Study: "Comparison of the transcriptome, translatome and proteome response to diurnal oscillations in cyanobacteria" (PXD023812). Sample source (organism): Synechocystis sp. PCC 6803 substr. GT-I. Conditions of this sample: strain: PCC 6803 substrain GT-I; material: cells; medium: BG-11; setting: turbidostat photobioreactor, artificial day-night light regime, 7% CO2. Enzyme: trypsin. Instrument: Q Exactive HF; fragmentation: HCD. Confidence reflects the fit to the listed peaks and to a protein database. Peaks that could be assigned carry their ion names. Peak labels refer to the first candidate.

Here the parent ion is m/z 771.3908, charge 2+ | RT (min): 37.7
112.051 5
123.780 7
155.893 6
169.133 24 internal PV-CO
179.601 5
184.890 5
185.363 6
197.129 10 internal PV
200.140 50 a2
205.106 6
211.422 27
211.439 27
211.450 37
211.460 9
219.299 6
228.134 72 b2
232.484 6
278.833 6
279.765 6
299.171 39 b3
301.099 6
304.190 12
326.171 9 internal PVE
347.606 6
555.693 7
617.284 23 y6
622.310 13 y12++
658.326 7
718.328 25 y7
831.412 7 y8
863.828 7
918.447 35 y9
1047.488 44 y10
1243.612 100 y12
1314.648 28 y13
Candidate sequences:
* NIAPVESITGAGC[Carbamidomethyl]PR (confidence 99%)
Modified residues: carbamidomethylation on C13 | Calculated monoisotopic mass: 1540.7668 Da | Precursor mass error: +0.2 ppm | Backbone bonds with an ion: 7 of 14 | Source protein: Histidinol dehydrogenase homolog (slr0682, P72946) | Location: 181-195 | Order not fixed by the main ion series: N1-I2, P4-V5, G10-R15